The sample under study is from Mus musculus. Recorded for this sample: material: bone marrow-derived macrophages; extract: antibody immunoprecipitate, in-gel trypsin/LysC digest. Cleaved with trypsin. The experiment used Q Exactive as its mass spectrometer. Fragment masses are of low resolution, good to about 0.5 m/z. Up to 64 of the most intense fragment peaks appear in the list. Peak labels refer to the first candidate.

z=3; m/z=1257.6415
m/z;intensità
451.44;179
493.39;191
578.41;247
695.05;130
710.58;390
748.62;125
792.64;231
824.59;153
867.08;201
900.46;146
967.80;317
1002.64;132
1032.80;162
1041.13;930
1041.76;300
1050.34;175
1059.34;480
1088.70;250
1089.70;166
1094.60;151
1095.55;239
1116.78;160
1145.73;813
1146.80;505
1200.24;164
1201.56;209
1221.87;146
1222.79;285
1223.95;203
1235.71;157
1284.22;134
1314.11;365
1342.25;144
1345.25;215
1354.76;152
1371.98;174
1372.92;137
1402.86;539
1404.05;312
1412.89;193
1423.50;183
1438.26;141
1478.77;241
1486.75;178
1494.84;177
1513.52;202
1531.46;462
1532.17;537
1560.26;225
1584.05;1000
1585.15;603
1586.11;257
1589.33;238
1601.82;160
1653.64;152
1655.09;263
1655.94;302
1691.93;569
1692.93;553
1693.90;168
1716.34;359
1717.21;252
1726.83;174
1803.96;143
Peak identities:
ion	m/z
b5-H2O	578.41
b6	710.58
y6	748.62
y15²⁺	792.64
b18-H2O²⁺	1050.34
b18²⁺ or y29³⁺	1059.34
y10	1088.70
y10 isotope	1089.70
b19²⁺	1094.60
y11	1145.73
y11 isotope	1146.80
b23²⁺	1314.11
b24²⁺	1342.25
y13	1371.98
y13 isotope	1372.92
b12 or y26²⁺	1402.86
y28²⁺	1531.46
y15	1584.05
y15 isotope	1585.15
y16	1655.09
y16 isotope	1655.94
b14	1691.93
b14 isotope	1692.93
b31²⁺	1716.34
Plausible peptides:
#1 (cam)-VPITQNPC(cam)PPLKEC(cam)PPC(cam)AAPDLLGGPSVFIFPPK 0.30
Precursor neutral mass: 3769.903 Da